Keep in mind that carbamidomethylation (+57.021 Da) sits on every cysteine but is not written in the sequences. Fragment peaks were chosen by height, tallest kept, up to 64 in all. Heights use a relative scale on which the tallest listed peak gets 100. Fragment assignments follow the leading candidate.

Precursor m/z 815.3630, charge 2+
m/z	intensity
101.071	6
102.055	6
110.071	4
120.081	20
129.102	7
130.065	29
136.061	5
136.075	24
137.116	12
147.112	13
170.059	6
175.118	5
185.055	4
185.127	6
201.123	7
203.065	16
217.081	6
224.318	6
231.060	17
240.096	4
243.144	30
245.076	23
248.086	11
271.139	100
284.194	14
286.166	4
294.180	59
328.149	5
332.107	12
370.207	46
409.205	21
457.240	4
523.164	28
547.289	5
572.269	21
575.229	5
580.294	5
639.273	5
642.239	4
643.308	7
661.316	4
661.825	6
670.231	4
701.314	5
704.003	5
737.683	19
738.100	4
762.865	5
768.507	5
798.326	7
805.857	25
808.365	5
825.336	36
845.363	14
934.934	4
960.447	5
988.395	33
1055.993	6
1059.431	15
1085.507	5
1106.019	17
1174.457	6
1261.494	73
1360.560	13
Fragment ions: 175.118 = y1+ +R, 639.273 = y5+, 825.336 = y7+ +GE, 988.395 = y8+ +Y, 1059.431 = y9+ +A, 1174.457 = y10+ +D, 1261.494 = y11+ +S, 1360.560 = y12+ +V, 102.055 = immonium E, 120.081 = immonium F, 136.075 = immonium Y
Likeliest peptide: (+42.01)-GGLVSDAYGEDDFSR
Posterior probability: 0.90
Modified residues: acetylation on the N-terminus
Molecular formula: C69H100N18O28
Intensity explained: 25%
Cleavages seen: 8 of 14
Source protein: SAP30-binding protein (SAP30BP, Q9UHR5)

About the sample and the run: The sample derives from Homo sapiens. Experimental condition: material: cells; strain: 143B.TK- and its rho0 derivative (mixed); method: SILAC labelling, Q Exactive; silac mix: rho0 cells versus parental 143B.TK- cells; fraction: pH 3. The digest was prepared with trypsin. Dissociation method: HCD.